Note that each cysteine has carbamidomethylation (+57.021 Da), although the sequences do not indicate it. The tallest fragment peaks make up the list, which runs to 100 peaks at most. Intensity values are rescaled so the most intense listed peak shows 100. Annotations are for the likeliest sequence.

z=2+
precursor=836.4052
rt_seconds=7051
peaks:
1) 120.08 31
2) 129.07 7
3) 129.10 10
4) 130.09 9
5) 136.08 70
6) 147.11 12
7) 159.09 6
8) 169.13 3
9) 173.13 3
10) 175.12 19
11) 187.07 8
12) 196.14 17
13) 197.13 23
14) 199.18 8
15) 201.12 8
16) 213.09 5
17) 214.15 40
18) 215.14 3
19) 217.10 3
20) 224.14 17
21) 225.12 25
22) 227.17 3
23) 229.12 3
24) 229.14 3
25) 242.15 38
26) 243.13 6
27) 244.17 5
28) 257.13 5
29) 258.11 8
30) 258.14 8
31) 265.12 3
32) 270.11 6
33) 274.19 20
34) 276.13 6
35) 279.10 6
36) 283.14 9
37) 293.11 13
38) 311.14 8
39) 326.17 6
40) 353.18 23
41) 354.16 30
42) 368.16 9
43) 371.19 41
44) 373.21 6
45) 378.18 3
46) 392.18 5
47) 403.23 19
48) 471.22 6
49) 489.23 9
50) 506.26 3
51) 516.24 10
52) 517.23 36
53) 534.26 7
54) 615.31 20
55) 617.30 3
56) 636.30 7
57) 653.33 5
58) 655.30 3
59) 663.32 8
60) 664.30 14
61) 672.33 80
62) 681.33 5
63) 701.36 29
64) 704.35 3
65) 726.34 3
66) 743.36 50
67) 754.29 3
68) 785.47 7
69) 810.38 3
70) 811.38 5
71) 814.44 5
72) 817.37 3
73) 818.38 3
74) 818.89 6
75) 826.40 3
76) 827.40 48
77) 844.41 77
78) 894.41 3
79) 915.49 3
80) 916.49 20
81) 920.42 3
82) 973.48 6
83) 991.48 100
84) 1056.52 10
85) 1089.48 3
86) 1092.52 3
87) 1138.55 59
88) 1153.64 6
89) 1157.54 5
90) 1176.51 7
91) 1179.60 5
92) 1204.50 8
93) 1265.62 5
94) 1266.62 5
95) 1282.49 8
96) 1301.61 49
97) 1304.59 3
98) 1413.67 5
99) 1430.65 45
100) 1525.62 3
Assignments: y1 (175.12), y2 (274.19), y3 (403.23), y5 (615.31), y6 (672.33), y7 (743.36), y8 (844.41), y9 (991.48), y10 (1138.55), y11 (1301.61), y12 (1430.65), b2 (242.15), b3 (371.19), b4 (534.26), b5 (681.33), y6-17 (655.30), y7-17 (726.34), y8-18 (826.40), y9-18 (973.48), b2-18 (224.14), b2-17 (225.12), b3-18 (353.18), b3-17 (354.16), b4-18 (516.24), b4-17 (517.23), b5-18 (663.32), b5-17 (664.30), b6-18 (810.38), a2 (214.15), a4 (506.26), parent-18^2 (827.40), internal AG (129.07), internal EV-28 (201.12), internal PD (213.09), internal LE-28 (215.14), internal EV (229.12), internal LE (243.13), internal EY-28 (265.12), internal GPD (270.11), internal YF-28 (283.14), internal EY (293.11), internal YF (311.14), immonium F (120.08), immonium Y (136.08)
Proposed sequence: QLEYFFTAGPDEVR
Est. probability: 0.99
Elemental formula: C77H110N18O24 | Calculated monoisotopic mass: 1670.7940 Da | Precursor error: +1.1 ppm | Intensity explained: 74% | Backbone bonds with an ion: 11 of 13 | From protein: Obg-like ATPase 1 (OLA1, Q9NTK5) | Observed mass: 1670.796 Da

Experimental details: The biological source of the sample is Homo sapiens. Experimental condition: strain: K562; treatment: none (nuclear proteome); extract: nuclear extract, FASP digest; method: label-free, SAX fractionation; fraction: SAX pH 3. Spectra were acquired by HCD fragmentation.